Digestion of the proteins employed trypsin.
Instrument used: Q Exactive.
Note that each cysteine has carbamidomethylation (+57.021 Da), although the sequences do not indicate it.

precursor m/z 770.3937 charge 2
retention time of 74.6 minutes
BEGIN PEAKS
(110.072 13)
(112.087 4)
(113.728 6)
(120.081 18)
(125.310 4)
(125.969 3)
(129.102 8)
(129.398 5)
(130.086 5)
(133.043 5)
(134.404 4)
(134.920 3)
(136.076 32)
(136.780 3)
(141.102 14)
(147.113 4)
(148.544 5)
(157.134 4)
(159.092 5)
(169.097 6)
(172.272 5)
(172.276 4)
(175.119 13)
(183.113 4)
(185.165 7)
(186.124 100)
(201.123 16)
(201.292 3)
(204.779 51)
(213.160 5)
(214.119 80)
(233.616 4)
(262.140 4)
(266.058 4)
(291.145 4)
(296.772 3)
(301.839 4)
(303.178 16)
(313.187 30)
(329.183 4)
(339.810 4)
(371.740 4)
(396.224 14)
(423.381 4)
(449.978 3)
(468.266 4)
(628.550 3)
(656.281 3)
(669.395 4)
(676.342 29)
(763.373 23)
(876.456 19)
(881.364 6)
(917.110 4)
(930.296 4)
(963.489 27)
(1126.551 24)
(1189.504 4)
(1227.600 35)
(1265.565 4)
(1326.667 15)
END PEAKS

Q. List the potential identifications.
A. NVVTYSLSPFEQR, almost certain

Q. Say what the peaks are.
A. y1 at 175.119, y2 at 303.178, y5 at 676.342, y6 at 763.373, y7 at 876.456, y8 at 963.489, y9 at 1126.551, y10 at 1227.600, y11 at 1326.667, b2 at 214.119, b3 at 313.187, b4-H2O at 396.224, a2 at 186.124, int VT-H2O at 183.113, int VT at 201.123, R-NH3 immonium at 112.087, F immonium at 120.081, Y immonium at 136.076

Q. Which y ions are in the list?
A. y1, y2, y5, y6, y7, y8, y9, y10 and y11.

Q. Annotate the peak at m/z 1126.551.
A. The signal at m/z 1126.551 is annotated y9: the last 9 residues (YSLSPFEQR), charge 1+.

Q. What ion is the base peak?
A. m/z 186.124 is assigned as a2, that is, the first 2 residues (NV), charge 1+, minus CO.